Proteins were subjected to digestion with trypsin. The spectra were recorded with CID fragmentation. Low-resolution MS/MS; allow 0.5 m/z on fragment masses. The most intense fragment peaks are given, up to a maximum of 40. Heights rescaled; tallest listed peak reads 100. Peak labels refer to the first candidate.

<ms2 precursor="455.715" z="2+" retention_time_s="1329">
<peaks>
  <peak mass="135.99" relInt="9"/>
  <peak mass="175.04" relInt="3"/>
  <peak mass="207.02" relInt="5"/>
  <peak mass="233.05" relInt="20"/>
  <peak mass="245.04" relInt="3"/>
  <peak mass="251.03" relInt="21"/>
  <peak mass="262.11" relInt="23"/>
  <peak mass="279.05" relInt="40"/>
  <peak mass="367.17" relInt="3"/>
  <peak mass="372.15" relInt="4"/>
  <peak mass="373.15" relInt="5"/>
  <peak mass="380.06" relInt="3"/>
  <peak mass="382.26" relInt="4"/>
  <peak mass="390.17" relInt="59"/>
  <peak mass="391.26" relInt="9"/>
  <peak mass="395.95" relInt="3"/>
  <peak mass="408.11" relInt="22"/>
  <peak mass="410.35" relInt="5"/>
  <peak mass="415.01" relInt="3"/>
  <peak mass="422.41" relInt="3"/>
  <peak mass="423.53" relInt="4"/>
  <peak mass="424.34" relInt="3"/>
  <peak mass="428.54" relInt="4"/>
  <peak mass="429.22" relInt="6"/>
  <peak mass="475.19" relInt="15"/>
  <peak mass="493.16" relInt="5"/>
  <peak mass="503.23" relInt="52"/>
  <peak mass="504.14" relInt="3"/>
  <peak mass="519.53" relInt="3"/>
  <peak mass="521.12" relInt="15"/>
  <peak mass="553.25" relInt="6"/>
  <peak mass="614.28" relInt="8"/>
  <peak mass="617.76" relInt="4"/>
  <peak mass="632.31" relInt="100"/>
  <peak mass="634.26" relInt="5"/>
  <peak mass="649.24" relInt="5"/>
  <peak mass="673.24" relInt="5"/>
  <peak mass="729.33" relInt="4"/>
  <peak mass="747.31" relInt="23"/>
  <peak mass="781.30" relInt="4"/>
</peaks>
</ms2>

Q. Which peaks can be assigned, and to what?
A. y1+ +R (175.04), y2+ +S (262.11), y3+ +Q (390.17), y4+ +L (503.23), y5+ +E (632.31), y6+ +D (747.31), b2+ +YD (279.05), b3+ +E (408.11), b4+ +L (521.12), b5+ +Q (649.24), y2-NH3+ (245.04), y3-H2O+ (372.15), y3-NH3+ (373.15), y5-H2O+ (614.28), y6-H2O+ (729.33), a2+ (251.03), a3+ (380.06), a4+ (493.16), y3+ 13C (391.26), y4+ 13C (504.14)

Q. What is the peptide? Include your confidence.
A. YDELQSR
Chance of being right: 0.99

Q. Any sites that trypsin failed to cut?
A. Zero missed sites.